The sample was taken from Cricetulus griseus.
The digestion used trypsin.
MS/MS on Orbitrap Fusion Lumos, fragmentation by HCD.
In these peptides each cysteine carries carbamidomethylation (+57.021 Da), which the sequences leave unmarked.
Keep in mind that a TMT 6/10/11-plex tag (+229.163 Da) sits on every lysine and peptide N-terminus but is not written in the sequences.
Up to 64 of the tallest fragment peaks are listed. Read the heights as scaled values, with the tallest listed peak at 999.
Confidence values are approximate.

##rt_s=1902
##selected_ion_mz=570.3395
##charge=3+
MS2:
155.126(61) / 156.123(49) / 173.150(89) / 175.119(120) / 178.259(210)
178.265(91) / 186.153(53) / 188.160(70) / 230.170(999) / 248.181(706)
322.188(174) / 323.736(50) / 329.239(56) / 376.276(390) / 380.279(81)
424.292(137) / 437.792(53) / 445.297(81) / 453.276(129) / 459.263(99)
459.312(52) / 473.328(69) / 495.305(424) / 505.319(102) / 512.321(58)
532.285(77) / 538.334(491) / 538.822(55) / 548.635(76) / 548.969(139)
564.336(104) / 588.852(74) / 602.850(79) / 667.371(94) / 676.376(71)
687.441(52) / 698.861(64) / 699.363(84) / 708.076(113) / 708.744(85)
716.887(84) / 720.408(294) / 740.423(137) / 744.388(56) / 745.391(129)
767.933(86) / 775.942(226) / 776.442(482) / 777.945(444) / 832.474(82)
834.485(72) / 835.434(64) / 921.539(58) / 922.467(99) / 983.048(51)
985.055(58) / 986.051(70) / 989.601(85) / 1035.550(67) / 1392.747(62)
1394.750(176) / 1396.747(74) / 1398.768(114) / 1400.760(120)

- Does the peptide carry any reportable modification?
  Nope.

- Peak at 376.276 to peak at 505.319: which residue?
  That is a gap of 129.043, so it matches glutamate (E) (residue mass 129.043).

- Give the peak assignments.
  376.276,y1 +K
505.319,y2 +E
720.408,y4 +SQ
835.434,y5 +D
922.467,y6 +S
1035.550,y7 +L
437.792,b4++
989.601,b5 +D
495.305,b5++
538.822,b6++ +S
602.850,b7++ +Q
667.371,b8++ +E
564.336,prec-H2O+++
230.170,tag ion

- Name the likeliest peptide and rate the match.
    SKLSDSQEK 99%

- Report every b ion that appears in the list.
  b4, b5, b6, b7 and b8.

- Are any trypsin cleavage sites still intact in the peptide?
  Missed cleavages: 1; C-terminal to K2.

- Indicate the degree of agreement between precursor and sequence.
  Since the calculated m/z is 570.3398, the error works out to -0.5 ppm.